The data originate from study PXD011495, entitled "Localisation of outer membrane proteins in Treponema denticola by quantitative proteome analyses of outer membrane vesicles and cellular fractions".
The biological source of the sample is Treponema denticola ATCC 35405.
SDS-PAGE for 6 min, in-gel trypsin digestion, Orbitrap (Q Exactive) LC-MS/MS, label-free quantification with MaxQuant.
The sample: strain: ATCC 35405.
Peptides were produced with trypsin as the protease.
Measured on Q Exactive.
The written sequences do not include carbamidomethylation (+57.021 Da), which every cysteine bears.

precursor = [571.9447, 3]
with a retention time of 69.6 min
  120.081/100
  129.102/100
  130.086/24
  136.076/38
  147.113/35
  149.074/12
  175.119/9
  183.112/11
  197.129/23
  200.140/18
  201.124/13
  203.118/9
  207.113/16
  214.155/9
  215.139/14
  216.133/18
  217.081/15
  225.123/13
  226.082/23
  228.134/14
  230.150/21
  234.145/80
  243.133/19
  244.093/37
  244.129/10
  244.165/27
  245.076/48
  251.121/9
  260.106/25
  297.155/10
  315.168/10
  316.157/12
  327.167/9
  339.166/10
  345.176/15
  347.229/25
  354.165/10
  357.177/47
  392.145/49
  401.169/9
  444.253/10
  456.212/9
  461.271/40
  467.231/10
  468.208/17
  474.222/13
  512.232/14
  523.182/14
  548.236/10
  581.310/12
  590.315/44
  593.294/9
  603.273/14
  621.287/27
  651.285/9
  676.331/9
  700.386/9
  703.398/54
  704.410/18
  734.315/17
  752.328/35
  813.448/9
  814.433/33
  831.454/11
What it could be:
1. TKDEFMMQLENLSK (prob. 0.99)
Elemental formula: C73H120N18O25S2; Monoisotopic mass: 1712.8113 Da; Precursor error: +0.5 ppm; Matched intensity: 79%; Cleavages seen: 12 of 13; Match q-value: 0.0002; Protein match: Lipoprotein (TDE_2188, Q73KM9); Organism: Treponema denticola
Peak identities:
  120.081 immonium F
  129.102 y1-H2O
  130.086 y1-NH3
  147.113 y1
  183.112 int. LS-H2O
  200.140 int. NL-CO
  201.124 int. LS
  215.139 int. LE-CO
  216.133 y2-H2O
  217.081 int. DE-CO
  225.123 int. LE-H2O
  226.082 int. EN-H2O
  228.134 int. NL
  230.150 b2
  234.145 y2
  243.133 int. LE
  244.093 int. EN
  244.129 int. KD
  245.076 int. DE
  260.106 int. MQ
  297.155 int. NLS-H2O
  315.168 int. NLS
  327.167 b3-H2O
  339.166 int. LEN-H2O
  345.176 b3
  347.229 y3
  357.177 int. LEN
  392.145 int. DEF
  456.212 b4-H2O
  461.271 y4
  474.222 b4
  523.182 int. DEFM
  590.315 y5
  593.294 a5
  603.273 b5-H2O
  621.287 b5
  703.398 y6
  734.315 b6-H2O
  752.328 b6
  813.448 y7-H2O
  814.433 y7-NH3
  831.454 y7